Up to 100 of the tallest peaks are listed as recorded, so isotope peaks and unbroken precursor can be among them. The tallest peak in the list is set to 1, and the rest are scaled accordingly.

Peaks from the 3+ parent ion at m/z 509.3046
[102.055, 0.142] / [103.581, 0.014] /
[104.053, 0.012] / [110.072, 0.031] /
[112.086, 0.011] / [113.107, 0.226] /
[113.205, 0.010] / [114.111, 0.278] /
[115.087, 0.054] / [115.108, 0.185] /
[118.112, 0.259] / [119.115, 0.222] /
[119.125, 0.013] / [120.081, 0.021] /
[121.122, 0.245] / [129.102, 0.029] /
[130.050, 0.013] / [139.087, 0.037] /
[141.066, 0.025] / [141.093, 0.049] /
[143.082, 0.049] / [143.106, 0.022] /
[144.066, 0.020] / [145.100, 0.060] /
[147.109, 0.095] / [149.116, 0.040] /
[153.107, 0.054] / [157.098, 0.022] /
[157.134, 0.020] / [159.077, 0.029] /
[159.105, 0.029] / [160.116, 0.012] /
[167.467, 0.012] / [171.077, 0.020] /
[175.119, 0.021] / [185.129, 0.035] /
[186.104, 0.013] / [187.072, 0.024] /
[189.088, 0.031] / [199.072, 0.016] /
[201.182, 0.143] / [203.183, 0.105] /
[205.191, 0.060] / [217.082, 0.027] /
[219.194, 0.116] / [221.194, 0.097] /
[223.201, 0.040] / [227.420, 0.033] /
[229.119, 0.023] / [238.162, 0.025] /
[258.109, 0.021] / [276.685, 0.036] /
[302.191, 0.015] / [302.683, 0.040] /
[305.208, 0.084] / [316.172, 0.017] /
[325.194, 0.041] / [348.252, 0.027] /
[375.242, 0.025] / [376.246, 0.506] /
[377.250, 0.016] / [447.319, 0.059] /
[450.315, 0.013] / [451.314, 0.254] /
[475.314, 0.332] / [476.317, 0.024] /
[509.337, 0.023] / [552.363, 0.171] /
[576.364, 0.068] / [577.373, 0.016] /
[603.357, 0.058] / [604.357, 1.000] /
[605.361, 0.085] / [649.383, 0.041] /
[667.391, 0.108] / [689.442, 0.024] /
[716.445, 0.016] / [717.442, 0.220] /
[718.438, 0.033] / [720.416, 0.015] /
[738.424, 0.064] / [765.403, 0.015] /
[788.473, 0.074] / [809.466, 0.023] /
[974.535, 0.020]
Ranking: {"(itraq8)-AVELAAN(deam)TK(itraq8)": 0.99}
Theoretical neutral mass: 1524.8973 Da
Cleavages seen: 8 of 8
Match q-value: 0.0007
Protein match: Transketolase (TKT, A0A8C2SJN3)
Order taken from the database: none
Interpreted peaks:
b3: 604.36
b1: 376.25
b2: 475.31
reporter: 114.11
reporter: 118.11
y1: 451.31
reporter: 121.12
reporter: 113.11
reporter: 119.12
b4: 717.44
reporter: 115.11
y2: 552.36
imm E: 102.06
y3: 667.39
b3 isotope: 605.36
whole tag: 305.21
b5: 788.47
a3: 576.36
y4: 738.42
a2: 447.32
internal AA-CO: 115.09
internal AA: 143.08
y3-H2O: 649.38
y3-H2O²⁺: 325.19
y2²⁺: 276.69
internal N(deam)T-CO: 189.09
internal AN(deam)-CO: 159.08
internal N(deam)T: 217.08
a1: 348.25
b2 isotope: 476.32
a4: 689.44
internal AN(deam): 187.07
internal VE: 229.12
y5: 809.47
b7: 974.54
b1 isotope: 377.25
internal N(deam)T-H2O: 199.07
y4-H2O: 720.42

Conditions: Organism(s): Capra hircus. The protease here was trypsin. Spectrometer: Q Exactive HF.